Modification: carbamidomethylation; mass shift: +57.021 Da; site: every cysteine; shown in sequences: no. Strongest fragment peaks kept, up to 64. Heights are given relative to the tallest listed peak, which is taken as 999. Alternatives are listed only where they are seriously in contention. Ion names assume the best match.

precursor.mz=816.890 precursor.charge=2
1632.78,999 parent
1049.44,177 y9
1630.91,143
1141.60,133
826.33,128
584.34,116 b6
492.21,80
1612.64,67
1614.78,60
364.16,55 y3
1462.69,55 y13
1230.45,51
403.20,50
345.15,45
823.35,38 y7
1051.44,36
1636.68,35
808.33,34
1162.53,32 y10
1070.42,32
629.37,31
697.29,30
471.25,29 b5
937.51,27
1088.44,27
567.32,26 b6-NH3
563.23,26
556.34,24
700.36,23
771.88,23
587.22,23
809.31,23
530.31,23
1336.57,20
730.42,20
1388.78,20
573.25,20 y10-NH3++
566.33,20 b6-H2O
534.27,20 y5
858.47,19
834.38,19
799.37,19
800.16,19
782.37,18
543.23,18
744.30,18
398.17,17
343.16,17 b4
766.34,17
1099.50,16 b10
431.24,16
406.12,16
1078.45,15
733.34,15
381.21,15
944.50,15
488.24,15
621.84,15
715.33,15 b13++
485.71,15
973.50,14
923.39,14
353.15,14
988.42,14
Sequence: AVGDKLPECEAVCGK (90%)
PTMs: only the fixed ones | Theoretical neutral mass: 1631.7647 Da | Backbone bonds with an ion: 8 of 14 | Observed mass: 1631.765 Da

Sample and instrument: The biological source of the sample is Homo sapiens. Proteolysis: trypsin. Mass spectrometer: timsTOF Pro. Note that fragments of known charge are reported as if singly charged.